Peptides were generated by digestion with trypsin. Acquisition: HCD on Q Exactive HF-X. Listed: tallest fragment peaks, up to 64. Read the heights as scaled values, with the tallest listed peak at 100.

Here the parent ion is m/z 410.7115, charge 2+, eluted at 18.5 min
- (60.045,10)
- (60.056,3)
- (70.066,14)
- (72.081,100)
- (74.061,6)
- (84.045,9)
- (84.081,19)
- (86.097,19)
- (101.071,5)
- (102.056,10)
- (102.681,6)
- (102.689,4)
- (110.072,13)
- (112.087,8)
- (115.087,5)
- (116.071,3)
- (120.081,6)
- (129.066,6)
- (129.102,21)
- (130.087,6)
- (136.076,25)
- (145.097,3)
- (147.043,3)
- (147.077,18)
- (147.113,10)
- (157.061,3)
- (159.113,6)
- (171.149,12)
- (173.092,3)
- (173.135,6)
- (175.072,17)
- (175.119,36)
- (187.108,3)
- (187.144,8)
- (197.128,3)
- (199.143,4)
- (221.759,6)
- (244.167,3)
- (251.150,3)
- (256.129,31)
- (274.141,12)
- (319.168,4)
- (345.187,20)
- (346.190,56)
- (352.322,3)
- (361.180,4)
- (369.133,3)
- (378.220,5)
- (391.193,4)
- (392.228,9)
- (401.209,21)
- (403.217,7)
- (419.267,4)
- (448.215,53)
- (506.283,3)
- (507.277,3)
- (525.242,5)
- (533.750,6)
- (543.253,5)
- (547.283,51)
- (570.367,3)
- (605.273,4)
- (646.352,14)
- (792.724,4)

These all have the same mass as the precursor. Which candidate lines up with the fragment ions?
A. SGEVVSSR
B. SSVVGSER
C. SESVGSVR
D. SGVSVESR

The answer is SSVVGSER, option B. b and y ions with a match: 1 for A, 7 for B, 1 for C and 2 for D.

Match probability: 98%
Identified fragments:
y1	175.119
y3	391.193
y4	448.215
y5	547.283
y6	646.352
b2	175.072
b3	274.141
b2-H2O	157.061
b3-H2O	256.129
a1	60.045
a2	147.077
internal SV-CO	159.113
internal VV-CO	171.149
internal SV	187.108
internal VV	199.143
imm V	72.081
imm E-H2O	84.045
imm E	102.056
imm R-NH3	112.087